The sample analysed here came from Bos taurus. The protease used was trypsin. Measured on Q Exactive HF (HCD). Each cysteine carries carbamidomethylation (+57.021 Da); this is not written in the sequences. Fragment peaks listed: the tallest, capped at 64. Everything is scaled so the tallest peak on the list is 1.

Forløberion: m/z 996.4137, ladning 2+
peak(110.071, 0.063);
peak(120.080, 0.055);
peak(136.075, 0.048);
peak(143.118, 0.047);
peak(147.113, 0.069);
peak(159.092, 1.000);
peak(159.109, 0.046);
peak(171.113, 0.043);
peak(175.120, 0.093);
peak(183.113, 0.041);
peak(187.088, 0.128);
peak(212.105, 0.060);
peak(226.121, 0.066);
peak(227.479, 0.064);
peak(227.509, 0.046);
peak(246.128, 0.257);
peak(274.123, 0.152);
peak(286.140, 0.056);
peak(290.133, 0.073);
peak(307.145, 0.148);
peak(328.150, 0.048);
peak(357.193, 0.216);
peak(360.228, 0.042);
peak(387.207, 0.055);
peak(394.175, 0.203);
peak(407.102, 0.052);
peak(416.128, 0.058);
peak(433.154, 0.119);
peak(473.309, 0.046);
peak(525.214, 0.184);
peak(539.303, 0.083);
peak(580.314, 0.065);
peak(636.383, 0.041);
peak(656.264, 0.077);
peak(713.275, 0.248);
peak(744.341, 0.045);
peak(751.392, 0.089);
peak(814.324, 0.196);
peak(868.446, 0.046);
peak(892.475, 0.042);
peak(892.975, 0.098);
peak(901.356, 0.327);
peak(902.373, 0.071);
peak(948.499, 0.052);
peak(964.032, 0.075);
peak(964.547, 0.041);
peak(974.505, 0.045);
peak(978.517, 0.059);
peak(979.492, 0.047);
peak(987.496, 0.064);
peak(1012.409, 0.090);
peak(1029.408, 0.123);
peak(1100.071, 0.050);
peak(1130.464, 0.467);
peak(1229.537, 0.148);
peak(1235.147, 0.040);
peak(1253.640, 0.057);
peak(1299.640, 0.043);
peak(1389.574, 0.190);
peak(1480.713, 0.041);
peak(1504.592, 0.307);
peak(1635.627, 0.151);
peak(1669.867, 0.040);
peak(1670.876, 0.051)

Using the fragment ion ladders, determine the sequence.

The neutral mass of the precursor (m/z 996.4137, 2+) is 1990.813 Da.

y series from the C-terminal end, starting value H2O + H+ (19.018):
y1 147.113: +128.095 = K
y2 307.145: +160.032 = C(+57.02)
y3 394.175: +87.030 = S
y4 525.214: +131.039 = M
y5 656.264: +131.050 = M
y6 713.275: +57.011 = G
y7 814.324: +101.049 = T
y8 901.356: +87.032 = S
y9 1029.408: +128.052 = Q
y10 1130.464: +101.056 = T
y11 1229.537: +99.073 = V
y12 1389.574: +160.037 = C(+57.02)
y13 1504.592: +115.018 = D
y14 1635.627: +131.035 = M
MH+ - last y ion: 356.19 = a stretch that the mass alone does not identify

b series from the N-terminal end, starting value H+ (1.007):
b2 171.113: +170.106 = a mass that would fit A + V, or G + L/I
b3 357.193: +186.080 = W

Result: [170.106]WMDCVTQSTGMMSCK, incomplete where a mass is shown.

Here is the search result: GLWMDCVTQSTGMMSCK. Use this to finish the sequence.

GL weighs 170.106, for the gap of 170.106.
Peptide mass: 1990.808 Da (calculated).

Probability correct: 99%
What each peak is:
y1 147.113
y2 307.145
y3 394.175
y4 525.214
y5 656.264
y6 713.275
y7 814.324
y8 901.356
y9 1029.408
y10 1130.464
y11 1229.537
y12 1389.574
y13 1504.592
y14 1635.627
b2 171.113
b3 357.193
y9-NH3 1012.409
a2 143.118
int MDC 407.102
int WMD 433.154
imm W 159.092